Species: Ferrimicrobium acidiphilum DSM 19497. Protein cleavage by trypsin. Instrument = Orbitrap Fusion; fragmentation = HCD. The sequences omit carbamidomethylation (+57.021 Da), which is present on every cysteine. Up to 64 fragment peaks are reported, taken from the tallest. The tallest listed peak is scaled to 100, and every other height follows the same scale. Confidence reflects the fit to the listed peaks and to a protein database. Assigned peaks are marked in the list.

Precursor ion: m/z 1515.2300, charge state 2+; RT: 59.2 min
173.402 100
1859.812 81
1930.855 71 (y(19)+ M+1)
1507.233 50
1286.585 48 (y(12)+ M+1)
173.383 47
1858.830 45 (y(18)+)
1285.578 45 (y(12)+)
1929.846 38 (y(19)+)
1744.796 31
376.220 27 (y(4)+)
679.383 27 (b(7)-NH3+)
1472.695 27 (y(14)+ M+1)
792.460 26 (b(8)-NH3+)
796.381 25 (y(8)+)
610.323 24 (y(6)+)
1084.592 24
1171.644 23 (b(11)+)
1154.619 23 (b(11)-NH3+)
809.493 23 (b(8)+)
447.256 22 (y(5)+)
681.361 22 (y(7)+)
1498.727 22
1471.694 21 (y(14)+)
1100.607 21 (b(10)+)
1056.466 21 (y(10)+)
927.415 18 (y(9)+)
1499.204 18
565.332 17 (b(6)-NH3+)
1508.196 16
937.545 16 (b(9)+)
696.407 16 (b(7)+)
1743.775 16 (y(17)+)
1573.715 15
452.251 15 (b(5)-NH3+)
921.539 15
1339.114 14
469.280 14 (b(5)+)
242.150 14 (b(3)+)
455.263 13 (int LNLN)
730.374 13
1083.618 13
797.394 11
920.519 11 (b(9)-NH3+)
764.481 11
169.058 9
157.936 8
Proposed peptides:
* GLALNLNLQYAN[Deamidated]GNTSVTQEMDAYASAAK	70%
* GLALNLNLQYANGN[Deamidated]TSVTQEMDAYASAAK	15%
The doubt is over which residue is modified.
Protein match: Periplasmic oligopeptide-binding protein (oppA, A0A0D8FXN5)
Residues: 460-488
Taxon: Ferrimicrobium acidiphilum
Precursor neutral mass: 3028.445 Da